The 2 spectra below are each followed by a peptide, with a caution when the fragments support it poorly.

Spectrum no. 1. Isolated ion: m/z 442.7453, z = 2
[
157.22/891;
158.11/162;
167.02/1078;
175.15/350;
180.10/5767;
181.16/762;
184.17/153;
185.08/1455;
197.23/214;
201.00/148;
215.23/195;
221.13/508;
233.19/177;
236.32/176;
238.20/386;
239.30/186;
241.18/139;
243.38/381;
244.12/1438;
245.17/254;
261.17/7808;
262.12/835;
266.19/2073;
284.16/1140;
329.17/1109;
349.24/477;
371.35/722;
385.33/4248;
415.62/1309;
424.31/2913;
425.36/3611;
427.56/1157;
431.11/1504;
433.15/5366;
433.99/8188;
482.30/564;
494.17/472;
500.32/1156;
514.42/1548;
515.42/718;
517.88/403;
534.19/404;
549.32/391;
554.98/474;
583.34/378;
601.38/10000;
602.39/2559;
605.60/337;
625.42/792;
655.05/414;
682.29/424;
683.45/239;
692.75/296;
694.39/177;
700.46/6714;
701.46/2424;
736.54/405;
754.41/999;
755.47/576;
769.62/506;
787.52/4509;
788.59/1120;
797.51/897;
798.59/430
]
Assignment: PSVSEPLR [confident, 99%]
Peak annotations:
175.15 y1
385.33 y3
514.42 y4
601.38 y5
700.46 y6
787.52 y7
185.08 b2
284.16 b3
371.35 b4
500.32 b5
583.34 y5-H2O
167.02 b2-H2O
266.19 b3-H2O
482.30 b5-H2O
157.22 a2 or y1-H2O
433.99 prec-H2O++
515.42 y4 M+1
602.39 y5 M+1
701.46 y6 M+1
788.59 y7 M+1

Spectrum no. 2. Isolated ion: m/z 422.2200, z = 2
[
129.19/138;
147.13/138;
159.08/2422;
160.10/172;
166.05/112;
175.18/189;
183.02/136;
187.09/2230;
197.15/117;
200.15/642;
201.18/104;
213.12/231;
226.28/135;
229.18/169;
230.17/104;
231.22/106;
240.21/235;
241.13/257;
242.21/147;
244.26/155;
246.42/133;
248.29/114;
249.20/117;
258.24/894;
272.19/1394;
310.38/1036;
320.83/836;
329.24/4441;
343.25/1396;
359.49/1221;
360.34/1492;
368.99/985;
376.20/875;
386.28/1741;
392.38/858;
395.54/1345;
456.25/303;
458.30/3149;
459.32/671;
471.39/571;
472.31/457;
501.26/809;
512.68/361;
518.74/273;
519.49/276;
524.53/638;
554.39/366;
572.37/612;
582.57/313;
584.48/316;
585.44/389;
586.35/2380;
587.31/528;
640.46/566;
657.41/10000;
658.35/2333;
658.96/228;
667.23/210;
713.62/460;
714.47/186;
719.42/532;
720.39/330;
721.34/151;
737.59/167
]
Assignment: KEAENPR [tentative, 55%] or other [tentative, 45%]
Peak annotations:
272.19 y2
386.28 y3
586.35 y5
258.24 b2
329.24 b3
458.30 b4
572.37 b5
240.21 b2-H2O
241.13 b2-NH3
554.39 b5-H2O
459.32 b4 M+1
587.31 y5 M+1

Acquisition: Source species: Arabidopsis thaliana. The peptides result from digestion with trypsin. The mass spectrometer was LTQ Orbitrap Velos. Fragment tolerance: 0.5 m/z.